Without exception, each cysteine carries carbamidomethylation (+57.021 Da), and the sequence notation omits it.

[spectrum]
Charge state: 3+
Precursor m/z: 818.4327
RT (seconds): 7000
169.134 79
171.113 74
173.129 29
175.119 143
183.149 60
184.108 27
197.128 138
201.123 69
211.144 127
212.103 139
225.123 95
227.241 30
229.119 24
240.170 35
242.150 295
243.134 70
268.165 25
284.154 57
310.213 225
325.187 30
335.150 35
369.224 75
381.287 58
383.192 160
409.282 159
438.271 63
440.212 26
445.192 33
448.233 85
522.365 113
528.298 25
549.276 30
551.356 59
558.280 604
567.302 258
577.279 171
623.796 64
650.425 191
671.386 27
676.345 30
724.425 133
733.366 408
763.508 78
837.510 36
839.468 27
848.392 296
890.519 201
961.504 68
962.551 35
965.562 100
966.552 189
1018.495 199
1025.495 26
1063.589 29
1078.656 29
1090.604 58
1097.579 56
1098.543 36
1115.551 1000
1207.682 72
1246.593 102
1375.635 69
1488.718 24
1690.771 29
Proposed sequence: LQPVIVLSDLEMPGLDGVELCR 99%
PTMs: only the fixed ones
Calculated mass: 2452.2706 Da
Precursor error: +2.3 ppm
Intensity explained: 75%
Backbone bonds with an ion: 17 of 21
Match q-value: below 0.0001
Protein: Response regulator/adenylate cyclase (MXAN_7396, Q1CVS0)
Observed mass: 2452.276 Da
Order not shown by the fragments: L1-Q2, P3-V4, S8-D9, G14-L15
Peak labels: y10 at 1115.551 | y10++ at 558.280 | y6 at 733.366 | y7 at 848.392 | b2 at 242.150 | PVI internal at 310.213 | y9 at 1018.495 | b6 at 650.425 | y4 at 577.279 | PGLD internal at 383.192 | PVIV internal at 409.282 | y1 at 175.119 | PV internal at 197.128 | PVIVL internal at 522.365 | y11 at 1246.593 | b9 at 965.562 | b2-NH3 at 225.123 | y3 at 448.233 | PV-CO internal at 169.134 | b7 at 763.508 | GL internal at 171.113 | b11 at 1207.682 | LE internal at 243.134 | LS internal at 201.123 | y12 at 1375.635 | y11++ at 623.796 | b4 at 438.271 | b5 at 551.356 | y2 at 335.150 | SDLE internal at 445.192 | QPV internal at 325.187 | y10-H2O++ at 549.276 | y5 at 676.345 | b10 at 1078.656 | y15 at 1690.771 | LS-CO internal at 173.129 | PGLDG internal at 440.212 | PGL internal at 268.165 | DL internal at 229.119 | y13 at 1488.718

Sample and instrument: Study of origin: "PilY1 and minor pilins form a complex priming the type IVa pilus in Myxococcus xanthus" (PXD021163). The sample material stems from Myxococcus xanthus DK 1622. The sample: strain: DK1622 derivative. The protease used was trypsin. The peptides were measured on Q Exactive.